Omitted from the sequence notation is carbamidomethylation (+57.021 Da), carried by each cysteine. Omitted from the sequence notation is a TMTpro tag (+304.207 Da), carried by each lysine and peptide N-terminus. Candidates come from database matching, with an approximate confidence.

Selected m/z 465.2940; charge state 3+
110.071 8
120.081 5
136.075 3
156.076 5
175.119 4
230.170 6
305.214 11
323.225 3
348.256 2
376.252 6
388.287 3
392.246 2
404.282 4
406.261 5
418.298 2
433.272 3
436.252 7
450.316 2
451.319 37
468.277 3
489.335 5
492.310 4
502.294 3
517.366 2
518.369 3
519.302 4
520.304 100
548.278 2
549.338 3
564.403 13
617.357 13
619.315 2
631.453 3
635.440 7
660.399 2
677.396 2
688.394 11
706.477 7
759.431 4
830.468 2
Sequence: TNPAAALK (99%)
Calculated mass: 1392.8586 Da
Precursor mass error: +1.1 ppm
Protein match: Protein phosphatase 1F (Ppm1f, Q8CGA0)
Position in protein: 222-229
Taxon: Mus musculus
Order not shown by the fragments: none
Annotated peaks:
m/z 451.32: y1 +K
m/z 564.40: y2 +L
m/z 635.44: y3 +A
m/z 706.48: y4 +A
m/z 406.26: b1 +T
m/z 520.30: b2 +N
m/z 617.36: b3 +P
m/z 688.39: b4 +A
m/z 759.43: b5 +A
m/z 830.47: b6 +A
m/z 502.29: b2-H2O
m/z 492.31: a2
m/z 660.40: a4
m/z 305.21: cleaved tag

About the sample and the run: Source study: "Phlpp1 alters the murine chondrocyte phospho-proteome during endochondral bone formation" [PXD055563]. Derived from Mus musculus. The sample was digested using trypsin. Instrument of acquisition: Orbitrap Fusion Lumos.